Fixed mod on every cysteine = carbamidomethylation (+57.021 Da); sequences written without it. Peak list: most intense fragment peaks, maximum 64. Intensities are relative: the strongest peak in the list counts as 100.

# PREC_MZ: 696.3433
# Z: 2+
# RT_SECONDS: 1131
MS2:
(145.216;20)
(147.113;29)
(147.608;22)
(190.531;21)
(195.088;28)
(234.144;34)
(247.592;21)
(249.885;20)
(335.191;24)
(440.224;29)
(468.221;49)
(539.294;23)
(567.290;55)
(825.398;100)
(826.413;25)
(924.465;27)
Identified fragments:
y1 147.113
internal GH 195.088
y2 234.144
y3 335.191
a5 440.224
b5 468.221
a6 539.294
b6 567.290
y7 825.398
y8 924.465
Candidate: SSVGHVPTEYTSK
Assignment confidence: 0.90
PTMs: none; Precursor mass error: -0.6 ppm; Matched intensity: 76%; Observed mass: 1390.672 Da; Order taken from the database: S1-H5, P7-Y10

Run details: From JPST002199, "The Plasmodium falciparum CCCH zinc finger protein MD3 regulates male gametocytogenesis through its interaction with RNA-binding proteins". Sample details: organism: Plasmodium falciparum. The peptides come from proteins digested with trypsin. Note that fragmentation was by HCD.